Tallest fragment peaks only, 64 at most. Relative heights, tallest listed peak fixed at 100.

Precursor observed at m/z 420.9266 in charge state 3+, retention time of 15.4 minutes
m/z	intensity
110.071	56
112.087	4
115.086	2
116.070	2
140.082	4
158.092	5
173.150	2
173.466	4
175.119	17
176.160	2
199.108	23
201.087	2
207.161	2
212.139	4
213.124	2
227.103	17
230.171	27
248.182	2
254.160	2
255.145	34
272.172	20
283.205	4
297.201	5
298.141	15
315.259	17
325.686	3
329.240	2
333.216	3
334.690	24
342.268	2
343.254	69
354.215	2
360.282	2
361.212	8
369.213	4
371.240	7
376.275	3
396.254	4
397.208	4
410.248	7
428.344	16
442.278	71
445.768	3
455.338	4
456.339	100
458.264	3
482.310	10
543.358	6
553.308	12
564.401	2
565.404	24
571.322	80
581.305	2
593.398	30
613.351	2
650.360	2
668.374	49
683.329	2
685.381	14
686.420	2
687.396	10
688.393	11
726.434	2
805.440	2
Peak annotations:
- 175.12: y1
- 272.17: y2
- 371.24: y3
- 442.28: y4
- 571.32: y5
- 668.37: y6
- 334.69: y6++
- 805.44: y7
- 343.25: b1
- 456.34: b2
- 593.40: b3
- 297.20: b3++
- 410.25: b5++
- 445.77: b6++
- 158.09: y1-NH3
- 254.16: y2-H2O
- 255.15: y2-NH3
- 354.22: y3-NH3
- 553.31: y5-H2O
- 650.36: y6-H2O
- 325.69: y6-H2O++
- 315.26: a1
- 428.34: a2
- 565.40: a3
- 199.11: PE-CO internal
- 201.09: EA internal
- 227.10: PE internal
- 298.14: PEA internal
- 397.21: PEAV internal
- 110.07: immonium H
- 112.09: immonium R-NH3
- 230.17: cleaved tag
Candidate: [TMT6plex]-LLHPEAVPR [high]
PTMs: a TMT 6/10/11-plex tag on the N-terminus | Elemental formula: C55[13C]4H98N15[15N]O14 | Theoretical neutral mass: 1259.7553 Da | Precursor mass error: +2.1 ppm | Cleavages seen: 8 of 8 | From protein: Elongation factor EF-3 (CHLRE_14g615950v5, A0A2K3CXL2) | Protein positions: 199-207 | Protein's organism: Chlamydomonas reinhardtii | Neutral mass: 1259.758 Da

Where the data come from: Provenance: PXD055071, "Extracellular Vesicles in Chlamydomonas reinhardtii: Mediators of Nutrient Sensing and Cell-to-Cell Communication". Taxon: Chlamydomonas reinhardtii. Recorded for this sample: material: extracellular vesicles from culture medium. Cleaved with trypsin. Acquisition: HCD on Orbitrap Fusion.